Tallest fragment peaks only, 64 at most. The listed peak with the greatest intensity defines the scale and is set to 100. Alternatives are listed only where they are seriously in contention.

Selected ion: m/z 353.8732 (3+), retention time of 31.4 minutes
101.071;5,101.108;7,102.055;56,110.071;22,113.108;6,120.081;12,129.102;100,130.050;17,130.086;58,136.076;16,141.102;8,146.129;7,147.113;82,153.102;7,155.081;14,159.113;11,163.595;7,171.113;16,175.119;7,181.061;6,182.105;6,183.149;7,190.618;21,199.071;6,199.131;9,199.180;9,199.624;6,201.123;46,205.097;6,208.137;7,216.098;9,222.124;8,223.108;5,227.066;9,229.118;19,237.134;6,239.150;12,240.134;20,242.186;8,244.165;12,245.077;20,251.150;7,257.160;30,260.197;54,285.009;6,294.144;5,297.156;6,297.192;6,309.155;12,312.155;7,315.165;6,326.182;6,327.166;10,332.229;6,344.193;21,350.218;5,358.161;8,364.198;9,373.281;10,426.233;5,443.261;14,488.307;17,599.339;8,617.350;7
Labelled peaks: y1 +K 147.11; y2 +L 260.20; y3 +I 373.28; y4 +D 488.31; y5 +E 617.35; b2 +KQ 257.16; b3 +S 344.19; b4 +V 443.26; y1-H2O 129.10; y1-NH3 130.09; y2-H2O 242.19; y5-H2O 599.34; b2-H2O 239.15; b2-NH3 240.13; b2-H2O++ 120.08; b3-H2O 326.18; b3-NH3 327.17; b3-H2O++ 163.60; b4-NH3 426.23; a1 101.11; internal QSV-H2O 297.16; internal QSV 315.17; internal EDI 358.16; immonium Q 101.07; immonium E 102.06
Possible identities:
1) KQSVEDILK 99%
Modified residues: none
Elemental formula: C46H82N12O16
Precursor mass error: +0.6 ppm
Bonds covered: 7 of 8
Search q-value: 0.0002
Protein's organism: Mus musculus
Residues whose order the peaks leave open: K1-Q2

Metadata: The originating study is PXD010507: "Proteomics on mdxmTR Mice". In terms of species, the sample is from Mus musculus. Label-free proteomics of skeletal muscle from mdxmTR mice, a Duchenne muscular dystrophy model lacking dystrophin and the telomerase RNA component. Recorded for this sample: strain: mdxmTR; material: skeletal muscle. Proteins were cut into peptides with trypsin. Spectra were acquired on Q Exactive.